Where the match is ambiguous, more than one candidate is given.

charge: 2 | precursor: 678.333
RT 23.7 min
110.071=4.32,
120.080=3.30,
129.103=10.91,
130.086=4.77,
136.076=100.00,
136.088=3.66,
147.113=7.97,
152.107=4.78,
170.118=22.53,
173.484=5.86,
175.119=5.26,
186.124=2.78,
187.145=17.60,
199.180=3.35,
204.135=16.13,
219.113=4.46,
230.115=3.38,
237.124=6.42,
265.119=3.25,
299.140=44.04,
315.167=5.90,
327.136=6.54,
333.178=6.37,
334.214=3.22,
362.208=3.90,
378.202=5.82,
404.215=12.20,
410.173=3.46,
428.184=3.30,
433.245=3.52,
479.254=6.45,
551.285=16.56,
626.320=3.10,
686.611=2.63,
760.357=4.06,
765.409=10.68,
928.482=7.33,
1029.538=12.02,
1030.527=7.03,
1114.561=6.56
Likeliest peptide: YYTYK(+86.04)FAEGK - 90%
Monoisotopic mass: 1354.6445 Da | Cleavages seen: 7 of 9 | Taxon: Mus musculus | Order not fixed by the main ion series: Y4-K5
Ion assignments: 136.076 -> immonium Y, 299.140 -> a2, 551.285 -> y5, 204.135 -> y2, 404.215 -> y4, 1029.538 -> y8, 129.103 -> y1-H2O, 147.113 -> y1, 928.482 -> y7, 327.136 -> b2, 479.254 -> internal TYK(+86.04), 237.124 -> internal YT-CO, 333.178 -> y3, 315.167 -> y3-H2O, 378.202 -> internal YK(+86.04), 130.086 -> y1-NH3, 219.113 -> internal FA, 362.208 -> internal K(+86.04)F, 433.245 -> internal K(+86.04)FA, 410.173 -> b3-H2O, 120.080 -> immonium F, 428.184 -> b3, 265.119 -> internal YT, 334.214 -> internal K(+86.04)F-CO, 626.320 -> internal TYK(+86.04)F, 186.124 -> y2-H2O

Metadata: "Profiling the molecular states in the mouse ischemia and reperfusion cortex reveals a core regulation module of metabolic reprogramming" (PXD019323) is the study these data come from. Source species: Mus musculus. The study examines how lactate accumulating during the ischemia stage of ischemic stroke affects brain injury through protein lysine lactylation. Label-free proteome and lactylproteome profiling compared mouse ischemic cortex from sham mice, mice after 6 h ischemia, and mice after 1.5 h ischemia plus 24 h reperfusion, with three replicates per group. Protease: trypsin. Tandem mass spectra were obtained on Q Exactive Plus by means of HCD fragmentation.